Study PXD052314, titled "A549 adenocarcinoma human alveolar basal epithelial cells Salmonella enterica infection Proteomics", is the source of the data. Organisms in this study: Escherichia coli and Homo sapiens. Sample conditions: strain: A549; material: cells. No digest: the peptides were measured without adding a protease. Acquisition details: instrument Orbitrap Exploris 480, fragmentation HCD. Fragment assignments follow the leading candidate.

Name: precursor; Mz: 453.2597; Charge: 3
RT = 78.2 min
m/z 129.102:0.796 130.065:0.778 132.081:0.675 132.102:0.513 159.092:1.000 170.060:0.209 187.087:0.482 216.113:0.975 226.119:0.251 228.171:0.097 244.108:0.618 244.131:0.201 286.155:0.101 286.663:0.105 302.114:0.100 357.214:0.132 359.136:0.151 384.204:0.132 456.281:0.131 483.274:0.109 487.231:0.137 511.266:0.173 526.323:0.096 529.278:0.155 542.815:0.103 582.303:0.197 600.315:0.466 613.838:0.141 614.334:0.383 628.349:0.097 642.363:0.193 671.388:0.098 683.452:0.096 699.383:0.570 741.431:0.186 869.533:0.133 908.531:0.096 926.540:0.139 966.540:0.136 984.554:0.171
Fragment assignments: immonium W (159.09) | a2 (216.11) | b2 (244.11) | b6 (699.38) | y1 (132.10) | b5 (600.32) | internal DK (244.13) | b5-H2O (582.30) | y5-NH3 (642.36) | y6-NH3 (741.43) | b3 (359.14) | b10^2 (613.84) | b8 (926.54) | b4 (487.23) | internal DKL (357.21) | internal DKLV (456.28) | internal VW (286.16) | internal WD (302.11) | a6 (671.39) | internal VK (228.17) | b8-H2O (908.53)
Candidate peptides:
1) GWDKLVKVWNL (high, 99%)
Mods: none
Monoisotopic mass: 1356.7554 Da
Error: +1.4 ppm
Bond coverage: 7 of 10
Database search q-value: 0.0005
Protein match: Small ribosomal subunit protein RACK1 (RACK1, P63244)
Observed mass: 1356.757 Da
Order not shown by the fragments: G1-W2, K7-V8, W9-N10